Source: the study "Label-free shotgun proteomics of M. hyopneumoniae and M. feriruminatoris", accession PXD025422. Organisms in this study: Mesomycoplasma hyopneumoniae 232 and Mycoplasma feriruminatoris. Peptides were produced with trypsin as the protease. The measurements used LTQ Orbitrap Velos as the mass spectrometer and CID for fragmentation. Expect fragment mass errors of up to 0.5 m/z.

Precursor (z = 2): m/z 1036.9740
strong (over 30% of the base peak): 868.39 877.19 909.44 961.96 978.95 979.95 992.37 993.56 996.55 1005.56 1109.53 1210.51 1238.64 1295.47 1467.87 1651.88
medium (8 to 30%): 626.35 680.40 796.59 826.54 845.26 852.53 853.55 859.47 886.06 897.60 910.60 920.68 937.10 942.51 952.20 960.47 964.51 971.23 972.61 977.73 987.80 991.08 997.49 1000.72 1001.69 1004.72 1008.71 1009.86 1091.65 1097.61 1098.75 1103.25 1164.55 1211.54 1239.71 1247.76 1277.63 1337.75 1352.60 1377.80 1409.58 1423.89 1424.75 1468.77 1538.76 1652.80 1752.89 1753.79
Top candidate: DQAESHQISLENADLTSTN
Confidence: near certain, 99%
Modifications: none
Formula: C83H133N25O37
Calculated mass: 2071.9294 Da
Matched intensity: 33%
Backbone bonds with an ion: 10 of 18
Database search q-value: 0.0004
Precursor neutral mass: 2071.933 Da
Order not shown by the fragments: D1-Q7, A13-D14, T18-N19
Marked peaks:
y9: 964.51
y11: 1164.55
y12: 1277.63
b8: 909.44
b9: 996.55
b10: 1109.53
b11: 1238.64
b12: 1352.60
b14: 1538.76
b15: 1651.88
b15(2+): 826.54
b16: 1752.89
b16(2+): 877.19
b17(2+): 920.68
b10-H2O: 1091.65
b8 iso1: 910.60
b9 iso1: 997.49
b11 iso1: 1239.71
b15 iso1: 1652.80
b16 iso1: 1753.79